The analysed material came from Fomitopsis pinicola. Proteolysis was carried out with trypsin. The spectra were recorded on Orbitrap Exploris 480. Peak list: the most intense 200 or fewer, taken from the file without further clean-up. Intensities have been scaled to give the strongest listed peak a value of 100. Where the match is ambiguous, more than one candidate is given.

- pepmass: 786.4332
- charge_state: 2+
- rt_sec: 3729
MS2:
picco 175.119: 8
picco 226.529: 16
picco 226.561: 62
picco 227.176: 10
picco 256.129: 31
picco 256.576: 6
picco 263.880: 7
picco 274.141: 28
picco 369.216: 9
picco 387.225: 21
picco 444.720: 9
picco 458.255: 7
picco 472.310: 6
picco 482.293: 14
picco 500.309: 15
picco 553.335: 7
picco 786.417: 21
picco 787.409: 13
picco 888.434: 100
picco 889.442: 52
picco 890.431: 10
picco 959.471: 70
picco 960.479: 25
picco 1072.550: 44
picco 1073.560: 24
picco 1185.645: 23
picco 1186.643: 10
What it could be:
1) SSVILLAPTC[+57.0215]NIQR, probability 90%
Elemental formula: C67H118N20O21S | Theoretical neutral mass: 1570.8501 Da | Bonds covered: 6 of 13 | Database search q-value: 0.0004
Explained peaks: y1 175.119, y7 888.434, y7++ 444.720, y8 959.471, y9 1072.550, y10 1185.645, b3 274.141, b4 387.225, b5 500.309, b3-H2O 256.129, b4-H2O 369.216, b5-H2O 482.293, a5 472.310, internal-IL 227.176, y7 isotope 889.442, y8 isotope 960.479, y9 isotope 1073.560, y10 isotope 1186.643